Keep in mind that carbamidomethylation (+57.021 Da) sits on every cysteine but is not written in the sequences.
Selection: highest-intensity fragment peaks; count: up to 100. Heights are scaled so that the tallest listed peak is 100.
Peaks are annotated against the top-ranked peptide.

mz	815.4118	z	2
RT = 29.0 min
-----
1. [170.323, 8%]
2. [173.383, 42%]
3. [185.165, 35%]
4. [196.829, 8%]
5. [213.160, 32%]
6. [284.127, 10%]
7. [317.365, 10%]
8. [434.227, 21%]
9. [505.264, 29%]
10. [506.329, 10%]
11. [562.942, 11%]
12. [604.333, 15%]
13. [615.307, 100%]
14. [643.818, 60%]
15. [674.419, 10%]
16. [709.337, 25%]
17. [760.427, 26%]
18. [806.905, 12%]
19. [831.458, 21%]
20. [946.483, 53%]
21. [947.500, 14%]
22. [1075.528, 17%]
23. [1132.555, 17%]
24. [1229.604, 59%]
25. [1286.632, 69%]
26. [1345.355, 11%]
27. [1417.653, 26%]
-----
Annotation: 434.23 y4, 505.26 y5, 604.33 y6, 760.43 y8, 831.46 y9, 946.48 y10, 1075.53 y11, 1132.56 y12, 1229.60 y13, 615.31 y13(2+), 1286.63 y14, 643.82 y14(2+), 1417.65 y15, 709.34 y15(2+), 213.16 b2, 185.17 a2, 806.91 p-NH3(2+), 284.13 internal-PGE
Plausible peptides:
  VIMGPGEN(deam)AGVVAATDK - 99%
Calculated monoisotopic mass: 1628.8080 Da | Cleavages seen: 11 of 16 | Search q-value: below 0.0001 | From protein: Phosphoribosylformylglycinamidine synthase subunit PurL (purL, A0A0D8FVE9) | Residues: 62-78 | Species: Ferrimicrobium acidiphilum

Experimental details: Origin (species): Ferrimicrobium acidiphilum DSM 19497. Sample details: strain: DSM 19497; material: cells. The proteins underwent trypsin digestion. The instrument was Orbitrap Fusion, and the fragmentation method was HCD.